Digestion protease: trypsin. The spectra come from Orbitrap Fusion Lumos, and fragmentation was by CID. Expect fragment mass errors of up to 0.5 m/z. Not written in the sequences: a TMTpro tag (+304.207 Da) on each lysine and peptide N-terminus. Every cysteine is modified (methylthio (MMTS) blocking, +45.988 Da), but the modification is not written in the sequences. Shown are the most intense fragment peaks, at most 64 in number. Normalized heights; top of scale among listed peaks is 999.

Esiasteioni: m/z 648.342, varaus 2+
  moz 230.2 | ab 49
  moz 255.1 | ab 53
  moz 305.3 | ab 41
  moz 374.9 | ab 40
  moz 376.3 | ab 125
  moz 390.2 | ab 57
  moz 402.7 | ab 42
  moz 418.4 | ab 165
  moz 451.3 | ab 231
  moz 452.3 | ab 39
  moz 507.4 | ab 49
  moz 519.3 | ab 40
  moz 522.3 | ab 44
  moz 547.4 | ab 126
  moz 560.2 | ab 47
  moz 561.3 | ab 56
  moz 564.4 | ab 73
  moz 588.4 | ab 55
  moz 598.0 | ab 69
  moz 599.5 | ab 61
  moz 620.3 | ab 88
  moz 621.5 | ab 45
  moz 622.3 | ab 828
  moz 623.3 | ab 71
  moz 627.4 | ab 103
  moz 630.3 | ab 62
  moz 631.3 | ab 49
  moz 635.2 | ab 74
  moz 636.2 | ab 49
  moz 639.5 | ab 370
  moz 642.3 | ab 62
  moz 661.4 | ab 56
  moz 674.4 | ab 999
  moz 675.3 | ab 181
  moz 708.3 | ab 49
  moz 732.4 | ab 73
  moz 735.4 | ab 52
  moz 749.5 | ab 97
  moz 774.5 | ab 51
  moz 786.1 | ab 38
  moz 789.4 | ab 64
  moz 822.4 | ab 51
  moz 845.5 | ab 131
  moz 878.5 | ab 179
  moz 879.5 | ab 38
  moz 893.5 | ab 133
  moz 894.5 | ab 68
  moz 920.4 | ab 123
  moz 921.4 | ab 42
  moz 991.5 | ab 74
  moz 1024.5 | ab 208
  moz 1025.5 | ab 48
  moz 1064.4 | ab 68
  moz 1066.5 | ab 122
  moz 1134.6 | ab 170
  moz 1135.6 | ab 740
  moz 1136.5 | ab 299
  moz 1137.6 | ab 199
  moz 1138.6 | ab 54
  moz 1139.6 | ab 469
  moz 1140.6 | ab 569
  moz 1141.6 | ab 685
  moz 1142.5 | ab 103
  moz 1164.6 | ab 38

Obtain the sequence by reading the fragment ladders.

Precursor record: m/z 648.342 | charge 2+ | neutral mass 1294.669 Da.

Starting from water plus a proton (19.018), the y series reads from the C-terminus:
y? 561.3: +542.3 = a gap that this step does not resolve
y? 674.4: +113.1 = L/I
y? 789.4: +115.0 = D
y? 920.4: +131.0 = M
Last y ion to MH+: 375.3 = A with the terminal +304.21

b series, read from the N-terminus, beginning at a proton (1.007):
b1 376.3: +375.3 = A with the terminal +304.21
b2 507.4: +131.1 = M
b3 622.3: +114.9 = D
b4 735.4: +113.1 = L/I
b5 822.4: +87.0 = S
b6 893.5: +71.1 = A
b7 1024.5: +131.0 = M
Step from the final b ion to the whole peptide (MH+ - H2O): 253.2 = possibly P + R (order not shown)

Partial sequence: AMDLSAM{253.2}. L stands for leucine or isoleucine, which have the same mass.

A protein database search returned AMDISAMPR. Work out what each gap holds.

PR weighs 253.154, for the gap of 253.2.
The peptide's calculated mass is 1294.670 Da.

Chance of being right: 99%
Fragment matches:
674.4  y6
622.3  b3
639.5  precursor-H2O++
1024.5  b7
675.3  y6 iso1
893.5  b6
376.3  b1
920.4  y8
623.3  b3 iso1
894.5  b6 iso1
789.4  y7
561.3  y5
255.1  y2-NH3
735.4  b4
822.4  b5
507.4  b2
1025.5  b7 iso1
921.4  y8 iso1